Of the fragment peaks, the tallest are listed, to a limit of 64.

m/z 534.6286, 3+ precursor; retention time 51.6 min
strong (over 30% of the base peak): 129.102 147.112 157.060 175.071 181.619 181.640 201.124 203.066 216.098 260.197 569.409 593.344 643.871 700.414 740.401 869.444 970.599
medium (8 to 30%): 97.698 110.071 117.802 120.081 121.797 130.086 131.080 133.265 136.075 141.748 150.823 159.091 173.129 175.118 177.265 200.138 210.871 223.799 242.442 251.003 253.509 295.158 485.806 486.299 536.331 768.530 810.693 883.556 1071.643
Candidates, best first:
1) SDITNTSDAKPLVLK, 0.99
Molecular formula: C69H120N18O25; Monoisotopic mass: 1600.8672 Da; Intensity explained: 51%; Residues whose order the peaks leave open: S1-D2, A9-K10, P11-V13
Ions assigned:
* 147.11 = y1
* 260.20 = y2
* 569.41 = y5
* 768.53 = y7
* 883.56 = y8
* 970.60 = y9
* 485.81 = y9++
* 1071.64 = y10
* 536.33 = y10++
* 593.34 = y11++
* 643.87 = y12++
* 700.41 = y13++
* 203.07 = b2
* 129.10 = y1-H2O
* 130.09 = y1-NH3
* 175.07 = a2
* 216.10 = internal-TN

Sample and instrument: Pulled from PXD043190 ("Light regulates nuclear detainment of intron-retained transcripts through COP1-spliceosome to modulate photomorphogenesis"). Biological source: Arabidopsis thaliana. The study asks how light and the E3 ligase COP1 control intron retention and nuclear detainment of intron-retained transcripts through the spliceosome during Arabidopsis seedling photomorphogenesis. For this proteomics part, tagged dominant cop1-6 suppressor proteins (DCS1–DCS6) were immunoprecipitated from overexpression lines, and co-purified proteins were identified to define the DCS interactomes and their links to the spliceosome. Sample conditions: genotype: DCS1 overexpression (YFP tag); treatment: immunoprecipitation bait DCS1 (YFP tag). Protein digestion was performed with trypsin. Fragment spectra were generated by HCD and measured on Orbitrap Fusion.